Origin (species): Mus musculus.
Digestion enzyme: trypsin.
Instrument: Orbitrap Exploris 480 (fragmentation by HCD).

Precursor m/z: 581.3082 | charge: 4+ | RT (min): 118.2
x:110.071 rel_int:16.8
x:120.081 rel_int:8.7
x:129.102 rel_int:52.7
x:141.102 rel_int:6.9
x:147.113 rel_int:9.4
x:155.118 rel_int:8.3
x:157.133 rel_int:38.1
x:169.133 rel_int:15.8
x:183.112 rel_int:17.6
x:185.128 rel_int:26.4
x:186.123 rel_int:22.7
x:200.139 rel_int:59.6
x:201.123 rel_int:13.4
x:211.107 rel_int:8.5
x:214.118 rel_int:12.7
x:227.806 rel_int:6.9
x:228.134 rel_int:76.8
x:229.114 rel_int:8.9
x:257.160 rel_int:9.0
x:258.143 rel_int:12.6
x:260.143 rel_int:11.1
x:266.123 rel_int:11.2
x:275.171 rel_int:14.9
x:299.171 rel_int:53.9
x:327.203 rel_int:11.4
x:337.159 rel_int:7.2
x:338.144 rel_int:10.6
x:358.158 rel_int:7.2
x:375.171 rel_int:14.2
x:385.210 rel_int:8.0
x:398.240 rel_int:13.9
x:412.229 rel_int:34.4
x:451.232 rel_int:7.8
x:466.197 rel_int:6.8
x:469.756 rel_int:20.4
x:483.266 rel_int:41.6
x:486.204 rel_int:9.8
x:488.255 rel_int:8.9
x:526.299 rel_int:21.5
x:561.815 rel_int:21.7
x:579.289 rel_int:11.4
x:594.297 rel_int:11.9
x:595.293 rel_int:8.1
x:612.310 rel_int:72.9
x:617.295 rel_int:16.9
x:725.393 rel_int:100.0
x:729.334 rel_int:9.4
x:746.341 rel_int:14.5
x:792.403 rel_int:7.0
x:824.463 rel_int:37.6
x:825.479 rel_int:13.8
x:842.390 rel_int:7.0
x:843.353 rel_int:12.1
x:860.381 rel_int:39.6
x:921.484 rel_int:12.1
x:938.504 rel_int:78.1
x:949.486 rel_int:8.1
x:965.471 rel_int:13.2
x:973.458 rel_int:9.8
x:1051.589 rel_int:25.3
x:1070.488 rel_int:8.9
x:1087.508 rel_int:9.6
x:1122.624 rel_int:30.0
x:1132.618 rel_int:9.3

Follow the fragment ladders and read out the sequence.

The precursor has m/z 581.3082 and charge 4+, which gives a neutral mass of 2321.204 Da.

y ladder (C-terminus first), start = water + proton (19.018):
y1 147.113: +128.095 = K
y2 275.171: +128.058 = Q
y3 412.229: +137.058 = H
y4 483.266: +71.037 = A
y5 612.310: +129.044 = E
y6 725.393: +113.083 = L/I
y7 824.463: +99.070 = V
y8 938.504: +114.041 = N
y9 1051.589: +113.085 = L/I
y10 1122.624: +71.035 = A
Difference between MH+ and the last y ion: 1199.59 = a gap that this step does not resolve

The b ladder begins at 1.007 (a proton) and is read from the N-terminus:
b2 260.143: +259.136 = perhaps K + M (order unknown)
b3 375.171: +115.028 = D
b4 488.255: +113.084 = L/I
b5 617.295: +129.040 = E
b6 746.341: +129.046 = E
b7 860.381: +114.040 = N
b8 973.458: +113.077 = L/I
b9 1087.508: +114.050 = N

Given the precursor mass, the b ion at 1087.508 and the y ion at 1122.624 break bonds that are 113.09 apart: L/I

Together the steps give (259.136 Da)DLEENLNLALNVLEAHQK, with each open stretch written as its mass. Each L may be isoleucine.

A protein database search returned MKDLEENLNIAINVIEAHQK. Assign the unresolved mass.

Gap 259.136 -> MK (259.135)
Whole peptide: calculated 2321.205 Da, measured 2321.204.

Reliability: 99%
What each peak is: 110.071: Imm-H, 129.102: y1-H2O, 147.113: y1, 157.133: internal-IA-CO, 185.128: internal-IA, 186.123: internal-NV-CO, 200.139: internal-NL-CO, 214.118: internal-NV, 228.134: internal-NL, 257.160: y2-H2O, 258.143: y2-NH3, 260.143: b2, 266.123: internal-HQ, 275.171: y2, 299.171: internal-NIA, 327.203: internal-INV, 338.144: internal-EAH, 358.158: internal-DLE, 375.171: b3, 398.240: internal-AINV, 412.229: y3, 451.232: internal-IEAH, 469.756: y8²⁺, 483.266: y4, 488.255: b4, 526.299: y9²⁺, 561.815: y10²⁺, 594.297: y5-H2O, 612.310: y5, 617.295: b5, 725.393: y6, 746.341: b6, 824.463: y7, 843.353: b7-NH3, 860.381: b7, 921.484: y8-NH3, 938.504: y8, 973.458: b8, 1051.589: y9, 1070.488: b9-NH3, 1087.508: b9, 1122.624: y10